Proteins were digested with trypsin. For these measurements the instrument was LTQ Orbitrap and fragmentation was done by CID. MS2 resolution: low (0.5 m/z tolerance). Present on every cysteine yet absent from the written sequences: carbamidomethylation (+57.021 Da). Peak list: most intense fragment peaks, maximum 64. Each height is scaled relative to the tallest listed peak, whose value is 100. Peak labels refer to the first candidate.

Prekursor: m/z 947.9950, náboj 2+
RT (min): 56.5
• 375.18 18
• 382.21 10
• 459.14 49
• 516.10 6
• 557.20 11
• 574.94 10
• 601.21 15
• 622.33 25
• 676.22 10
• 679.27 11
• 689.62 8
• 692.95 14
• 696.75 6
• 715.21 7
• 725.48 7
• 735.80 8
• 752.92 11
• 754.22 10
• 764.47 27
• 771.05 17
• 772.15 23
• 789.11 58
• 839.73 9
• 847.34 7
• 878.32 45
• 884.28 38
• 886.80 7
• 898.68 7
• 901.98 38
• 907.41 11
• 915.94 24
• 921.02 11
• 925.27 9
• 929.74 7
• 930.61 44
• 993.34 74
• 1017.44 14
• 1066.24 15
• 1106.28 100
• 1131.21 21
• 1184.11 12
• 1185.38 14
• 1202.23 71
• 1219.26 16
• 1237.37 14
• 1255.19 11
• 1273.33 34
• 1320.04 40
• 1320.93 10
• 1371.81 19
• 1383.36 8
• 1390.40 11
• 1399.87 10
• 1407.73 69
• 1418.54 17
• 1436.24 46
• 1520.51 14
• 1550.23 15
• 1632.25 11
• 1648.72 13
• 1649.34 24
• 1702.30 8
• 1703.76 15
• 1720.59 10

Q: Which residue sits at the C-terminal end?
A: Arginine, written R.

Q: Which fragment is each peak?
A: 459.14 -> y4, 692.95 -> y6 +AY, 878.32 -> y8 +NA, 993.34 -> y9 +D, 1106.28 -> y10 +L, 1219.26 -> y11 +L, 1407.73 -> y13 +ST, 1520.51 -> y14 +L, 574.94 -> b5, 676.22 -> b6 +T, 789.11 -> b7 +L, 1017.44 -> b9 +LD, 1131.21 -> b10 +N, 1202.23 -> b11 +A, 1273.33 -> b12 +A, 1436.24 -> b13 +Y, 1649.34 -> b15 +NV, 1720.59 -> b16 +A, 601.21 -> y11-18^2, 1390.40 -> y13-17, 557.20 -> b5-18, 771.05 -> b7-18, 772.15 -> b7-17, 884.28 -> b8-18, 1185.38 -> b11-17, 1418.54 -> b13-18

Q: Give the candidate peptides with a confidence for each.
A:
#1 M[Oxidation]NLLSTLLDNAAYNVAR (almost certain, 99%)